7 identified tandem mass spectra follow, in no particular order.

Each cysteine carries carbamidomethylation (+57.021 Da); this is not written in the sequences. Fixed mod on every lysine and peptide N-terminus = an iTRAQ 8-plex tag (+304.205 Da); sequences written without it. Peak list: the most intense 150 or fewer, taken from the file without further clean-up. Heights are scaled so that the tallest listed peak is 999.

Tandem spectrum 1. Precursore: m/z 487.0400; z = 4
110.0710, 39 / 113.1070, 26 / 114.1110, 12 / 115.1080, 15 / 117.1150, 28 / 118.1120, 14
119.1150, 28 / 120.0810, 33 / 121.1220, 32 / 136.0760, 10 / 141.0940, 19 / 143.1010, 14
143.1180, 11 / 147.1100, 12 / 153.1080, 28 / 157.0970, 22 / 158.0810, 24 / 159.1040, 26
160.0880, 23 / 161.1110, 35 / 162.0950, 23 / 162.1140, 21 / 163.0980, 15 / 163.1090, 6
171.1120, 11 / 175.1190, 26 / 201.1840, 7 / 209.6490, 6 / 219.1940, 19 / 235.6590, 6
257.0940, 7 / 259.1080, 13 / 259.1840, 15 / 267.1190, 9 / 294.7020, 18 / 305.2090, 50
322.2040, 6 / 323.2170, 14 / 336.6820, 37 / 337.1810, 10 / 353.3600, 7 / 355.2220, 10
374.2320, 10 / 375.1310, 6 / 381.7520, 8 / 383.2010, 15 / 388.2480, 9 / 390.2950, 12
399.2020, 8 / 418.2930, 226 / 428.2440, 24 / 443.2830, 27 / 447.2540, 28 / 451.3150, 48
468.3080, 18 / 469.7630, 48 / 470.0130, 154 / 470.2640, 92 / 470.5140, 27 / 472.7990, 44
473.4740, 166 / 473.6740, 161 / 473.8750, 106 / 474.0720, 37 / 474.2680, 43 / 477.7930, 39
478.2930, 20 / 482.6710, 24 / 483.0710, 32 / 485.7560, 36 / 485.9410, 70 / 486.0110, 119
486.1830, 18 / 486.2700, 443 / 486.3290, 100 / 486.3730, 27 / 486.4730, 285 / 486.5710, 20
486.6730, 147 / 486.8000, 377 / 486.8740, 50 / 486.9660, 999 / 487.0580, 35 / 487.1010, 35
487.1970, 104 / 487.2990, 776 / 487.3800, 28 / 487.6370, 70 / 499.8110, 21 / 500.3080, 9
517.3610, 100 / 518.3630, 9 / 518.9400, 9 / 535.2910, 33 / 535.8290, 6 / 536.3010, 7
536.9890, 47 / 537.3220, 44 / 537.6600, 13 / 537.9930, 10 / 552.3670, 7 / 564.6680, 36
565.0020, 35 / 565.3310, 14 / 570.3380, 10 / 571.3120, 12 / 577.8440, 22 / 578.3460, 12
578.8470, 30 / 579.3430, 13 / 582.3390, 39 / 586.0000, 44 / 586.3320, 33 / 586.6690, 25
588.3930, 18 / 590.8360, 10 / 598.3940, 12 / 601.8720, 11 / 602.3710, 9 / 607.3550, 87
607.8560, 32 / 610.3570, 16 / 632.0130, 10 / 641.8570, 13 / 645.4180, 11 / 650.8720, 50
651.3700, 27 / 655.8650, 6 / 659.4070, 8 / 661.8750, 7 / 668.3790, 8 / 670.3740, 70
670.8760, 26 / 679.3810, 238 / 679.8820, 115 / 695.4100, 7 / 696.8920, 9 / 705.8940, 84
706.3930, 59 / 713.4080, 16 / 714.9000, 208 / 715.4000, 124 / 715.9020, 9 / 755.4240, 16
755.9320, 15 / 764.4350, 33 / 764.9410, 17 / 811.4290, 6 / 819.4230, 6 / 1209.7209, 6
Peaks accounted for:
| m/z | ion |
|---|---|
| 679.3810 | y14^2 |
| 418.2930 | b1 |
| 714.9000 | y15^2 |
| 715.4000 | y15^2+i |
| 679.8820 | y14^2+i |
| 517.3610 | b2 |
| 607.3550 | y12^2 |
| 705.8940 | y15-H2O^2 |
| 670.3740 | y14-H2O^2 |
| 706.3930 | y15-H2O^2+i |
| 650.8720 | y13^2 |
| 764.4350 | y16^2 |
| 607.8560 | y12^2+i |
| 121.1220 | reporter ion |
| 578.8470 | y11^2 |
| 117.1150 | reporter ion |
| 119.1150 | reporter ion |
| 651.3700 | y13^2+i |
| 175.1190 | y1 |
| 670.8760 | y14-H2O^2+i |
| 113.1070 | reporter ion |
| 499.8110 | y9^2 |
| 588.3930 | b3 |
| 764.9410 | y16^2+i |
| 610.3570 | y6-H2O |
| 755.4240 | y16-H2O^2 |
| 115.1080 | reporter ion |
| 755.9320 | y16-H2O^2+i |
| 118.1120 | reporter ion |
| 641.8570 | y13-H2O^2 |
| 390.2950 | a1 |
| 114.1110 | reporter ion |
| 645.4180 | b4 |
| 570.3380 | y11-NH3^2 |
| 500.3080 | y9^2+i |
| 715.9020 | y15^2+2i |
| 518.3630 | b2+i |
Plausible peptides:
  IVAGSGSALRTPATIAR (confidence 99%)
Calculated mass: 1944.1423 Da
Bond coverage: 8 of 16
Protein's organism: Phaeodactylum tricornutum

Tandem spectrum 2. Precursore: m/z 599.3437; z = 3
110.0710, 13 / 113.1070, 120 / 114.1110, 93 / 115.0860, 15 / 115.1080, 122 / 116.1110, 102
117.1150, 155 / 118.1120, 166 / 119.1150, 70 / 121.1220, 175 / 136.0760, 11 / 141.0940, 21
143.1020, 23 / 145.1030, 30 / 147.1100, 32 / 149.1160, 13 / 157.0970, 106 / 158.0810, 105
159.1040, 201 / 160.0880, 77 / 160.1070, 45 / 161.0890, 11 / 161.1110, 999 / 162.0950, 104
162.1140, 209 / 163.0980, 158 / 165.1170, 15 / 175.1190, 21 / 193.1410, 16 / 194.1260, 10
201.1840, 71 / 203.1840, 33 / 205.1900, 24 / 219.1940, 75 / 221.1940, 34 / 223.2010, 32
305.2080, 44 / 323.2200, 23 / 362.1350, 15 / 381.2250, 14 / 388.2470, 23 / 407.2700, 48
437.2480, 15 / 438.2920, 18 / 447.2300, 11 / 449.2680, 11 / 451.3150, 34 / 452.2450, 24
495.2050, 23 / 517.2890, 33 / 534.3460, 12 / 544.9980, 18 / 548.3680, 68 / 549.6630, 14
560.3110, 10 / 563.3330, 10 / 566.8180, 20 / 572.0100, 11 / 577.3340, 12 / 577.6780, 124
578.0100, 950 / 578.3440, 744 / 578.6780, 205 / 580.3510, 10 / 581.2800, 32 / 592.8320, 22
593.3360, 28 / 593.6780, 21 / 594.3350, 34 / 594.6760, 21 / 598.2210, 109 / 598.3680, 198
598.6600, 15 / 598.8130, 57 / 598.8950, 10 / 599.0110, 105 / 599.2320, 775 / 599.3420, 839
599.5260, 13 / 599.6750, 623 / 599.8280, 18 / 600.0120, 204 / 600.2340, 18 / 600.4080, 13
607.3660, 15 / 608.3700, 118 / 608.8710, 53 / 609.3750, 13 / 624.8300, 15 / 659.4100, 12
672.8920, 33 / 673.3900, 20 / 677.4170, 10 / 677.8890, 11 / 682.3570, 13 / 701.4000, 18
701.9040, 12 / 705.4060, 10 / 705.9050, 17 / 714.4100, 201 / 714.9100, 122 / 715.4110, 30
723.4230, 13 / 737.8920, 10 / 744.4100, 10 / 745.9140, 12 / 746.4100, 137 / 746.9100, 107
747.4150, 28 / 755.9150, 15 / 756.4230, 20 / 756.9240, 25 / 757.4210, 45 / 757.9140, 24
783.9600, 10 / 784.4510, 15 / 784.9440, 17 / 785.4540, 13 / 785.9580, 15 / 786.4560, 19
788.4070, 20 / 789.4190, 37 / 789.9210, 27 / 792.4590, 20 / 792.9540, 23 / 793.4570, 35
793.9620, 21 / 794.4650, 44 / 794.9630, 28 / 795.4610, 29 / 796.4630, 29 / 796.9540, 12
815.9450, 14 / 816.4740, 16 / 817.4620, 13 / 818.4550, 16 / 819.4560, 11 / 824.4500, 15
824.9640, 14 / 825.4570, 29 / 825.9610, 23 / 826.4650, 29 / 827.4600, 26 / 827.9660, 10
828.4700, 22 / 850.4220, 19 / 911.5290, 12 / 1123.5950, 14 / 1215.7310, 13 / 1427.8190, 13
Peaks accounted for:
| m/z | ion |
|---|---|
| 578.0100 | parent-CH4SO^3 |
| 599.3420 | parent^3 |
| 578.3440 | parent-CH4SO^3+i |
| 599.6750 | parent^3+i |
| 578.6780 | parent-CH4SO^3+2i |
| 600.0120 | parent^3+2i |
| 121.1220 | reporter ion |
| 118.1120 | reporter ion |
| 117.1150 | reporter ion |
| 115.1080 | reporter ion |
| 113.1070 | reporter ion |
| 608.3700 | y8^2 |
| 116.1110 | reporter ion |
| 114.1110 | reporter ion |
| 119.1150 | reporter ion |
| 548.3680 | y2 |
| 608.8710 | y8^2+i |
| 451.3150 | y1 |
| 672.8920 | y9^2 |
| 517.2890 | b2-CH4SO |
| 581.2800 | b2 |
| 593.3360 | parent-H2O^3 |
| 452.2450 | b1 |
| 673.3900 | y9^2+i |
| 850.4220 | b5 |
| 816.4740 | y4-NH3 |
| 624.8300 | b8^2 |
| 1215.7310 | y8 |
| 609.3750 | y8^2+2i |
| 659.4100 | y3-H2O |
| 677.4170 | y3 |
| 560.3110 | b7^2 |
Plausible peptides:
  M(ox)EPATLREPK (confidence 90%)
Calculated mass: 1795.0123 Da
Bond coverage: 6 of 9
Protein's organism: Phaeodactylum tricornutum

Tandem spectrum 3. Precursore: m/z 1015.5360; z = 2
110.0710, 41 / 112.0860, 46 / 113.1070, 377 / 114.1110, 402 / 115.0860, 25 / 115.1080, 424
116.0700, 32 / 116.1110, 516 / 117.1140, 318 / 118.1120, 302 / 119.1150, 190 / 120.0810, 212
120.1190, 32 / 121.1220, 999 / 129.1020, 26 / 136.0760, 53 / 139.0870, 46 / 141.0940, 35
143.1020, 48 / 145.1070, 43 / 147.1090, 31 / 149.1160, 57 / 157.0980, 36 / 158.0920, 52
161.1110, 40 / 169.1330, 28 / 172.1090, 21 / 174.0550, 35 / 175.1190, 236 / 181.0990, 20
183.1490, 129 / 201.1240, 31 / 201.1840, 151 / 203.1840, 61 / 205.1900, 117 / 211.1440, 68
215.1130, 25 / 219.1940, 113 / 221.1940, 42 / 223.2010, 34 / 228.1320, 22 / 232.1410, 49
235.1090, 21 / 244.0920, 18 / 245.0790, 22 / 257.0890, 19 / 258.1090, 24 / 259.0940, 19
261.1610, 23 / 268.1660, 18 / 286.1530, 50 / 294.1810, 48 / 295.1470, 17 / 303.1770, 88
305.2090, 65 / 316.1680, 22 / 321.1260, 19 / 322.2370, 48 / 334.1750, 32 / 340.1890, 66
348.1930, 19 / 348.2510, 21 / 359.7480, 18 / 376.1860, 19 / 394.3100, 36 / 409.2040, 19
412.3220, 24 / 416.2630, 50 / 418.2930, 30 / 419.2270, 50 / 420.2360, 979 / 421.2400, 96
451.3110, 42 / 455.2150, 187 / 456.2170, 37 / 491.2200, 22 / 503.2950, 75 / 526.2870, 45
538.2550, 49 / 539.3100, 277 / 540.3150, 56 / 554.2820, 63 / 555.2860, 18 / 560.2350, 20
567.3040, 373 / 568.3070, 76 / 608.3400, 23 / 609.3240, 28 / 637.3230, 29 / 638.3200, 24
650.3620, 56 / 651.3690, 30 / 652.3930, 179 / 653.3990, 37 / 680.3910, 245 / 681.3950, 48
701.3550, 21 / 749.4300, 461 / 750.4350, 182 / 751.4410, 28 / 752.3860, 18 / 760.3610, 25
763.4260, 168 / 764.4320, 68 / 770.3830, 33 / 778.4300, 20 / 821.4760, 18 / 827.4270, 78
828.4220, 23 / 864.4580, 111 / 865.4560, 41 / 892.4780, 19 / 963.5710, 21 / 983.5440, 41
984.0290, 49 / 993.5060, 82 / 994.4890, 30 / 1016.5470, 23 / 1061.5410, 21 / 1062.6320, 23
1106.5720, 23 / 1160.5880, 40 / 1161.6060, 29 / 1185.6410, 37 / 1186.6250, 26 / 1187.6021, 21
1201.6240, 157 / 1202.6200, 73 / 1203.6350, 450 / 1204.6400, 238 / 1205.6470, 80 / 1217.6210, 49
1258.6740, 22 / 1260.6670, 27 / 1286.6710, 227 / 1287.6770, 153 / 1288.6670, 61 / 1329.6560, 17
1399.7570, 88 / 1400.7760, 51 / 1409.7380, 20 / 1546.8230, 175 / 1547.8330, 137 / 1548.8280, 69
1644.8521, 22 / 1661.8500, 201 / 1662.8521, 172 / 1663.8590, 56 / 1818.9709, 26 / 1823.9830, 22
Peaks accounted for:
| m/z | ion |
|---|---|
| 121.1220 | reporter ion |
| 420.2360 | b1 |
| 116.1110 | reporter ion |
| 749.4300 | y7 |
| 1203.6350 | y11 |
| 115.1080 | reporter ion |
| 114.1110 | reporter ion |
| 113.1070 | reporter ion |
| 567.3040 | b2 |
| 117.1140 | reporter ion |
| 118.1120 | reporter ion |
| 539.3100 | a2 |
| 680.3910 | b3 |
| 1204.6400 | y11+i |
| 175.1190 | y1 |
| 1286.6710 | y12-CH4SO |
| 119.1150 | reporter ion |
| 455.2150 | internal PIED |
| 750.4350 | y7+i |
| 652.3930 | a3 |
| 1546.8230 | y14-CH4SO |
| 763.4260 | b4-CH4SO |
| 1287.6770 | y12-CH4SO+i |
| 1547.8330 | y14-CH4SO+i |
| 183.1490 | internal PI-CO |
| 864.4580 | y8 |
| 421.2400 | b1+i |
| 1399.7570 | y13-CH4SO |
| 303.1770 | y3 |
| 993.5060 | y9 |
| 1205.6470 | y11+2i |
| 827.4270 | b4 |
| 568.3070 | b2+i |
| 503.2950 | y5 |
| 1548.8280 | y14-CH4SO+2i |
| 764.4320 | b4-CH4SO+i |
| 211.1440 | internal PI |
| 340.1890 | internal PIE |
| 554.2820 | internal PIEDV |
| 650.3620 | y6 |
| 540.3150 | a2+i |
| 158.0920 | y1-NH3 |
| 286.1530 | y3-NH3 |
| 419.2270 | internal FSIA |
| 416.2630 | y4 |
| 232.1410 | y2 |
| 681.3950 | b3+i |
| 112.0860 | immonium R-NH3 |
| 865.4560 | y8+i |
| 653.3990 | a3+i |
| 456.2170 | internal PIED+i |
| 334.1750 | internal VFS |
| 120.1190 | reporter ion |
| 201.1240 | internal SI |
| 651.3690 | y6+i |
| 751.4410 | y7+2i |
| 215.1130 | y2-NH3 |
| 261.1610 | internal FL |
| 316.1680 | internal VFS-H2O |
| 245.0790 | internal ED |
| 701.3550 | internal PIEDVF |
| 235.1090 | internal FS |
| 348.1930 | internal FSI |
| 555.2860 | internal PIEDV+i |
Plausible peptides:
  DFLM(ox)PIEDVFSIAGR (confidence 99%)
Calculated mass: 2029.0497 Da
Bond coverage: 13 of 14
Protein's organism: Phaeodactylum tricornutum

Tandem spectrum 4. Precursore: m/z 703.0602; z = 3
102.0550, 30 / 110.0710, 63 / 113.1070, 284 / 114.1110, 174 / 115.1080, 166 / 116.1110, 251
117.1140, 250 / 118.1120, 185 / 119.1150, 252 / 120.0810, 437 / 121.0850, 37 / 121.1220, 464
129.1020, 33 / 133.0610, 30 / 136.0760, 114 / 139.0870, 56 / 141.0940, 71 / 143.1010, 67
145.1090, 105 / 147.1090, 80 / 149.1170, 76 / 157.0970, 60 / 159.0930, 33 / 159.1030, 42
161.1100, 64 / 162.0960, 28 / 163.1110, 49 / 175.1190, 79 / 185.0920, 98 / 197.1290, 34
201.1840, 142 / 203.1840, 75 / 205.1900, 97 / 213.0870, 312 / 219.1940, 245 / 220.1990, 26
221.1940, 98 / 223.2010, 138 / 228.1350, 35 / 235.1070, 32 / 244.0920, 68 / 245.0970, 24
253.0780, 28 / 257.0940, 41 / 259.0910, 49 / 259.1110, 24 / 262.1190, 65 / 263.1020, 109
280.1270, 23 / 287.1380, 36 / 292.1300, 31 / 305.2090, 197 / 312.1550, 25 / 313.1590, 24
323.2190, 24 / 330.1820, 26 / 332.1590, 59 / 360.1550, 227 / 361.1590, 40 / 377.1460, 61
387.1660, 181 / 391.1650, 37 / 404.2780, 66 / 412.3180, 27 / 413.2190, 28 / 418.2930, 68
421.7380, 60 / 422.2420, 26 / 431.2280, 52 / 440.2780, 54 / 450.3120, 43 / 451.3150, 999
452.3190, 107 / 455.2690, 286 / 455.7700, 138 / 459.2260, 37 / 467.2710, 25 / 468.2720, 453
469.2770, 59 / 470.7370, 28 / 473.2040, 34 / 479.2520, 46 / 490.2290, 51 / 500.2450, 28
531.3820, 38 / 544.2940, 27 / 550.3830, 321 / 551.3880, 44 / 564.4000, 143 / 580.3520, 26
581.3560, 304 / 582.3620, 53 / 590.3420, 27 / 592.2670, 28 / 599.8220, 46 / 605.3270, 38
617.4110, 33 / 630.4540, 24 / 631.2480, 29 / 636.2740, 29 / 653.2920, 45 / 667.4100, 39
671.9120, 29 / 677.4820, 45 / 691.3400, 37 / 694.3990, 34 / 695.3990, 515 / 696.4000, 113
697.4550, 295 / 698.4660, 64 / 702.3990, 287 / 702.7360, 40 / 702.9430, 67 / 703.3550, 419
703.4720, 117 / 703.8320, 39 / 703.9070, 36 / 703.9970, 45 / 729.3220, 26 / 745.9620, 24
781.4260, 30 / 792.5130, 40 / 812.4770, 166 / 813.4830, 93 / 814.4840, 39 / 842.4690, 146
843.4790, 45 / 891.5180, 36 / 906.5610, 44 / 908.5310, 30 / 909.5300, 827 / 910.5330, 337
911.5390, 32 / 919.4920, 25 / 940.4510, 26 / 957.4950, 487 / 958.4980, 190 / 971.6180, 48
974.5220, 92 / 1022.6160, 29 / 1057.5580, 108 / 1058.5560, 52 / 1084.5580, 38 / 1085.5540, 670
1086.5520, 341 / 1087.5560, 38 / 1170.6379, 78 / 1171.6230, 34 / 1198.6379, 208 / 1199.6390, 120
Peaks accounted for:
| m/z | ion |
|---|---|
| 451.3150 | y1 |
| 909.5300 | y5 |
| 1085.5540 | b6 |
| 695.3990 | b3 |
| 957.4950 | b5 |
| 121.1220 | reporter ion |
| 468.2720 | b1 |
| 1086.5520 | b6+i |
| 910.5330 | y5+i |
| 550.3830 | y2 |
| 213.0870 | internal PD |
| 581.3560 | b2 |
| 697.4550 | y3 |
| 455.2690 | y5^2 |
| 113.1070 | reporter ion |
| 119.1150 | reporter ion |
| 116.1110 | reporter ion |
| 117.1140 | reporter ion |
| 360.1550 | internal PDF |
| 1198.6379 | b7 |
| 305.2090 | whole tag |
| 958.4980 | b5+i |
| 118.1120 | reporter ion |
| 114.1110 | reporter ion |
| 115.1080 | reporter ion |
| 812.4770 | y4 |
| 842.4690 | b4 |
| 455.7700 | y5^2+i |
| 1199.6390 | b7+i |
| 136.0760 | immonium Y |
| 696.4000 | b3+i |
| 263.1020 | internal FD |
| 1057.5580 | a6 |
| 452.3190 | y1+i |
| 185.0920 | internal PD-CO |
| 813.4830 | y4+i |
| 1170.6379 | a7 |
| 244.0920 | internal DQ |
| 262.1190 | internal NF |
| 377.1460 | internal NFD |
| 469.2770 | b1+i |
| 440.2780 | a1 |
| 582.3620 | b2+i |
| 1058.5560 | a6+i |
| 490.2290 | internal LNFD |
| 843.4790 | b4+i |
| 551.3880 | y2+i |
| 361.1590 | internal PDF+i |
| 814.4840 | y4+2i |
| 667.4100 | a3 |
| 1087.5560 | b6+2i |
| 891.5180 | y5-H2O |
| 228.1350 | internal LN |
| 235.1070 | internal FD-CO |
| 911.5390 | y5+2i |
| 1022.6160 | y6 |
| 245.0970 | internal DQ+i |
Plausible peptides:
  YLNFDQLPDFVK (confidence 99%)
Calculated mass: 2106.1611 Da
Bond coverage: 11 of 11
Protein's organism: Phaeodactylum tricornutum

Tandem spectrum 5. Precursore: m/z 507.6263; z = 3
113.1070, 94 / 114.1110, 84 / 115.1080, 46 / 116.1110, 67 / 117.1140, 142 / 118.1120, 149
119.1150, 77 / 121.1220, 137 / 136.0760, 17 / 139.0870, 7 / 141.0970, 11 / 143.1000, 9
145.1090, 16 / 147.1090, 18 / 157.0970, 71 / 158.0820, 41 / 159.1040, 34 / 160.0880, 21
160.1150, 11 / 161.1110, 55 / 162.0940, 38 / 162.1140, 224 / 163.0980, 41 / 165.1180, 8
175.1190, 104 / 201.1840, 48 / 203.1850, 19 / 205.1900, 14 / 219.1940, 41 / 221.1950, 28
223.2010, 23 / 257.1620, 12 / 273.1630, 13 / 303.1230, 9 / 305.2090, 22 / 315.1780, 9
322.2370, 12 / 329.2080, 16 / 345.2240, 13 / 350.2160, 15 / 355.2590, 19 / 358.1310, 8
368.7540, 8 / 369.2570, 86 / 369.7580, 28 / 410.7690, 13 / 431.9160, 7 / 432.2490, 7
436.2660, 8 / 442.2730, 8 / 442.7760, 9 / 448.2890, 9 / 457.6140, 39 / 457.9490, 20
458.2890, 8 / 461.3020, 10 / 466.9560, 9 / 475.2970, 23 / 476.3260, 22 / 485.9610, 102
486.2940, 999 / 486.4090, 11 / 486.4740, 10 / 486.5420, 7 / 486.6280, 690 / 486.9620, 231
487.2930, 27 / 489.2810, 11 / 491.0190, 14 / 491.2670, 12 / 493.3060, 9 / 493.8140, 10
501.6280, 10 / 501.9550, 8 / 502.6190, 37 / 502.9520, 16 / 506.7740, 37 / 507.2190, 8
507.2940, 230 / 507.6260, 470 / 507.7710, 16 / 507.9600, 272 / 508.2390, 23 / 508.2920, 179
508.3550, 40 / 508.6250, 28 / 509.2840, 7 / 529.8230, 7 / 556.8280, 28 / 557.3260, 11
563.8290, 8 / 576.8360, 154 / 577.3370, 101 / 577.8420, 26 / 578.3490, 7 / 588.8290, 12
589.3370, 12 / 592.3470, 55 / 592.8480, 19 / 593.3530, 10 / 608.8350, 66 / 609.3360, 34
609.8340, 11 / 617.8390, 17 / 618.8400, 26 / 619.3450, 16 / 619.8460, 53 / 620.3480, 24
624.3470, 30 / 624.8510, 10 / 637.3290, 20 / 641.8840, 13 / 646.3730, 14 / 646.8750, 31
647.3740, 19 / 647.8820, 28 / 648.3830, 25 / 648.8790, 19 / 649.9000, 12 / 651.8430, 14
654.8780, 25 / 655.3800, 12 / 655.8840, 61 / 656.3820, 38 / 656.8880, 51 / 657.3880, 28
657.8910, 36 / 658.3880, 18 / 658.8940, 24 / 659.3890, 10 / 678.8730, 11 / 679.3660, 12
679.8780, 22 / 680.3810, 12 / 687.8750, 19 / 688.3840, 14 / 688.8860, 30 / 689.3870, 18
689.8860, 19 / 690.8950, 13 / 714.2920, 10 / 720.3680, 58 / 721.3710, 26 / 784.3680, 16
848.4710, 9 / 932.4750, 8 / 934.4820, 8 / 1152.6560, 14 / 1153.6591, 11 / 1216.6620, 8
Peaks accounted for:
| m/z | ion |
|---|---|
| 486.2940 | parent-CH4SO^3 |
| 507.6260 | parent^3 |
| 507.9600 | parent^3+i |
| 508.2920 | parent^3+2i |
| 118.1120 | reporter ion |
| 117.1140 | reporter ion |
| 121.1220 | reporter ion |
| 175.1190 | y1 |
| 113.1070 | reporter ion |
| 369.2570 | b1^2 |
| 114.1110 | reporter ion |
| 119.1150 | reporter ion |
| 116.1110 | reporter ion |
| 720.3680 | y6-CH4SO |
| 115.1080 | reporter ion |
| 624.3470 | b5^2 |
| 508.6250 | parent^3+3i |
| 369.7580 | b1^2+i |
| 721.3710 | y6-CH4SO+i |
| 637.3290 | y5 |
| 136.0760 | immonium Y |
| 784.3680 | y6 |
| 345.2240 | y3 |
| 257.1620 | y2-NH3 |
| 588.8290 | b4^2 |
| 624.8510 | b5^2+i |
| 501.6280 | parent-H2O^3 |
| 442.7760 | b2^2 |
| 501.9550 | parent-NH3^3 |
Plausible peptides:
  KM(ox)EYAVR (confidence 90%)
Calculated mass: 1519.8642 Da
Bond coverage: 5 of 6
Protein's organism: Phaeodactylum tricornutum

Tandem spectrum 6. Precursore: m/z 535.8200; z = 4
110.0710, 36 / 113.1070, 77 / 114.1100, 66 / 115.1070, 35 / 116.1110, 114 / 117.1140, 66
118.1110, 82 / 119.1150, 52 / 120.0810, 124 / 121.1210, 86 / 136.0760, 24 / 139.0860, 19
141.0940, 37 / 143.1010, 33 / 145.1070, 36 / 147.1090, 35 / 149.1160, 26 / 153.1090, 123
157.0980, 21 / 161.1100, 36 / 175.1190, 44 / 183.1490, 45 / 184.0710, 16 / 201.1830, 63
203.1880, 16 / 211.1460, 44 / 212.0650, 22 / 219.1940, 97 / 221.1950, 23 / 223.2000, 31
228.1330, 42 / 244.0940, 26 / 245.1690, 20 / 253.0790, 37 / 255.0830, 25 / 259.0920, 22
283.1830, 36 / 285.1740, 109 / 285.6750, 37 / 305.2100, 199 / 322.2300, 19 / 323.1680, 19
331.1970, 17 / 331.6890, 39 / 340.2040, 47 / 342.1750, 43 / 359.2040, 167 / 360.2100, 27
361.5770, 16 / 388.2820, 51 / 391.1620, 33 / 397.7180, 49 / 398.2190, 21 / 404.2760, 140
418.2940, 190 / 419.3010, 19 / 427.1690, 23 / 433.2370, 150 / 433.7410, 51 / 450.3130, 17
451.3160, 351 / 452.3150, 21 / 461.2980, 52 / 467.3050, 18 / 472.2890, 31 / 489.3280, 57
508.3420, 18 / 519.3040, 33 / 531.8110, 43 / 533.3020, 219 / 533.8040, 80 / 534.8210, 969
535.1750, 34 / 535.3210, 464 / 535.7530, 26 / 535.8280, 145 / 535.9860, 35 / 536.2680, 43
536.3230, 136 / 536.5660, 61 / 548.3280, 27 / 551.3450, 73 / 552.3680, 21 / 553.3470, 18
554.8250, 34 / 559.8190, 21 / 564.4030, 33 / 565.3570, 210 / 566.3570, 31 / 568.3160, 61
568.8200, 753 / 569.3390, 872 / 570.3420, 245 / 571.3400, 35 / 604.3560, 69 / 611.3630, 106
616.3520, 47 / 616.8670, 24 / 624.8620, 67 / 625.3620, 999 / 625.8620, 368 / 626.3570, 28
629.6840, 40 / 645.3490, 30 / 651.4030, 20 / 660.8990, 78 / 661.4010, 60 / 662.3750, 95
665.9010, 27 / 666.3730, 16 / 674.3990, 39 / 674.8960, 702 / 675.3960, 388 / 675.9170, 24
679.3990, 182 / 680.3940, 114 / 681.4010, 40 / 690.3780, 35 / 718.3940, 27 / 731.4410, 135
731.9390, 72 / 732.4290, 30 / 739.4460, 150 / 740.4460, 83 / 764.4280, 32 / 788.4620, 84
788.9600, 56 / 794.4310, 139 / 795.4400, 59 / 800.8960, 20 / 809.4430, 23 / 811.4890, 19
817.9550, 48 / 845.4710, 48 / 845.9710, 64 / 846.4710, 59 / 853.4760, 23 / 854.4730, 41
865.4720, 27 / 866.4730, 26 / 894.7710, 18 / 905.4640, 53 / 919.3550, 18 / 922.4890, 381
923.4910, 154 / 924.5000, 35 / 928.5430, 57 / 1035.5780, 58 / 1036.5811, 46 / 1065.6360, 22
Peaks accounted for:
| m/z | ion |
|---|---|
| 625.3620 | b10^2 |
| 568.8200 | b9^2 |
| 674.8960 | b11^2 |
| 675.3960 | b11^2+i |
| 625.8620 | b10^2+i |
| 451.3160 | y1 |
| 533.3020 | b8^2 |
| 565.3570 | y2 |
| 305.2100 | whole tag |
| 418.2940 | b1 |
| 679.3990 | y3 |
| 731.4410 | b12^2 |
| 116.1110 | reporter ion |
| 662.3750 | y3-NH3 |
| 121.1210 | reporter ion |
| 788.4620 | b13^2 |
| 118.1110 | reporter ion |
| 533.8040 | b8^2+i |
| 113.1070 | reporter ion |
| 731.9390 | b12^2+i |
| 604.3560 | b3 |
| 117.1140 | reporter ion |
| 114.1100 | reporter ion |
| 845.9710 | b14^2+i |
| 846.4710 | b14^2+2i |
| 928.5430 | b7 |
| 489.3280 | b2 |
| 788.9600 | b13^2+i |
| 119.1150 | reporter ion |
| 845.4710 | b14^2 |
| 817.9550 | y13-NH3^2 |
| 616.3520 | b10-H2O^2 |
| 340.2040 | y3^2 |
| 342.1750 | internal INN |
| 228.1330 | internal IN |
| 331.6890 | y3-NH3^2 |
| 110.0710 | immonium H |
| 283.1830 | y2^2 |
| 115.1070 | reporter ion |
| 566.3570 | y2+i |
| 665.9010 | b11-H2O^2 |
| 718.3940 | b5 |
| 548.3280 | y2-NH3 |
| 244.0940 | internal ADG |
| 853.4760 | y14-NH3^2 |
| 559.8190 | b9-H2O^2 |
| 452.3150 | y1+i |
| 419.3010 | b1+i |
Plausible peptides:
  LADGGPLHALVINNK (confidence 99%)
Calculated mass: 2139.2625 Da
Bond coverage: 12 of 14
Protein's organism: Phaeodactylum tricornutum

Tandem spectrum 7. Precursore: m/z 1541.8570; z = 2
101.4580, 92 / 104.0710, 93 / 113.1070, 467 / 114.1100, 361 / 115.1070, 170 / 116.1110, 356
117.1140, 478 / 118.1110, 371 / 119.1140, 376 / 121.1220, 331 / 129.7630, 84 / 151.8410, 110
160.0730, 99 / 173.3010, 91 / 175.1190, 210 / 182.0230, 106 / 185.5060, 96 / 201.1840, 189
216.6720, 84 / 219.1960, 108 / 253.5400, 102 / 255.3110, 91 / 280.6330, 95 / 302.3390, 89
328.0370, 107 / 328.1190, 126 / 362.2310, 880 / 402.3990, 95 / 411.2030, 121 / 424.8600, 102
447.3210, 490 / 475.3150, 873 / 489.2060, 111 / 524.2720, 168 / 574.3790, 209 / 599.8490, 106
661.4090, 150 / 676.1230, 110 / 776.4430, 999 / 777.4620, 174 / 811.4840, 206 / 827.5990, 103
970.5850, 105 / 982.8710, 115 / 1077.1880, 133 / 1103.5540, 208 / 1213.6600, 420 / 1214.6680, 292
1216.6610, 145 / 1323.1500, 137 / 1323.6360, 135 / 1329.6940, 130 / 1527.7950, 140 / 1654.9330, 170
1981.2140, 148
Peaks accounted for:
| m/z | ion |
|---|---|
| 776.4430 | b5 |
| 362.2310 | b1 |
| 475.3150 | b2 |
| 447.3210 | a2 |
| 117.1140 | reporter ion |
| 113.1070 | reporter ion |
| 1213.6600 | y12 |
| 119.1140 | reporter ion |
| 118.1110 | reporter ion |
| 114.1100 | reporter ion |
| 116.1110 | reporter ion |
| 121.1220 | reporter ion |
| 1214.6680 | y12+i |
| 175.1190 | y1 |
| 574.3790 | b3 |
| 1103.5540 | b8 |
| 811.4840 | y8 |
| 1654.9330 | y17 |
| 115.1070 | reporter ion |
| 661.4090 | b4 |
| 1329.6940 | b10 |
Plausible peptides:
  GLVSDPDDLLVVTAGLPFGTPGAANIIR (confidence 90%)
Calculated mass: 3081.7017 Da
Bond coverage: 11 of 27

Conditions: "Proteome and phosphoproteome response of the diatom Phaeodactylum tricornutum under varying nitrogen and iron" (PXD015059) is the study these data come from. This sample is of Phaeodactylum tricornutum origin. The protease used was trypsin. Analysis was carried out on LTQ Orbitrap Velos.